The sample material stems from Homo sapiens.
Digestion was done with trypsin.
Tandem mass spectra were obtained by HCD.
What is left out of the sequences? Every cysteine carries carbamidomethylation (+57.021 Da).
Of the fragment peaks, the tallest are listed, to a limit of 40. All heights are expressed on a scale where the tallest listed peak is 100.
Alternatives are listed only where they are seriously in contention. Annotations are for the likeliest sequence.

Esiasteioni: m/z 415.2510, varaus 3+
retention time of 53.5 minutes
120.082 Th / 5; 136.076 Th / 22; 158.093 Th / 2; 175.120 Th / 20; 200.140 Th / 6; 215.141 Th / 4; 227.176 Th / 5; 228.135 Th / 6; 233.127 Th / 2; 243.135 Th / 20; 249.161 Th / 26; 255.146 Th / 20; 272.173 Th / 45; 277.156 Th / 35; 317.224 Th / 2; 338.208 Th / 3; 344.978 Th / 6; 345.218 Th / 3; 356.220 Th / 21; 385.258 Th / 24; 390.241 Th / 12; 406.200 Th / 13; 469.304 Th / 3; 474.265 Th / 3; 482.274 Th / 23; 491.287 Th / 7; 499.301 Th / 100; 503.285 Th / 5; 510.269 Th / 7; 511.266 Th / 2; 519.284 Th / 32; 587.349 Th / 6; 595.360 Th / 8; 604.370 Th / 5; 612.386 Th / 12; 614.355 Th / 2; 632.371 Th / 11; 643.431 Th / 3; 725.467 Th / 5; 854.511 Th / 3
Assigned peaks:
m/z 175.120: y1
m/z 272.173: y2
m/z 385.258: y3
m/z 499.301: y4
m/z 612.386: y5
m/z 725.467: y6
m/z 854.511: y7
m/z 277.156: b2
m/z 390.241: b3
m/z 519.284: b4
m/z 632.371: b5
m/z 158.093: y1-NH3
m/z 255.146: y2-NH3
m/z 482.274: y4-NH3
m/z 595.360: y5-NH3
m/z 614.355: b5-H2O
m/z 249.161: a2
m/z 491.287: a4
m/z 604.370: a5
m/z 200.140: LN-CO internal
m/z 215.141: IE-CO internal
m/z 227.176: LL internal
m/z 228.135: LN internal
m/z 243.135: IE internal
m/z 338.208: IEL-H2O internal
m/z 356.220: IEL internal
m/z 406.200: YIE internal
m/z 469.304: IELL internal
m/z 136.076: Y immonium
Candidate: LYIELLNLPR
Estimated confidence: 0.99
Formula: C59H98N14O15; Matched intensity: 92%; Cleavages seen: 8 of 9; From protein: DNA ligase 4 (LIG4, P49917); Position in protein: 92-101; Species: Homo sapiens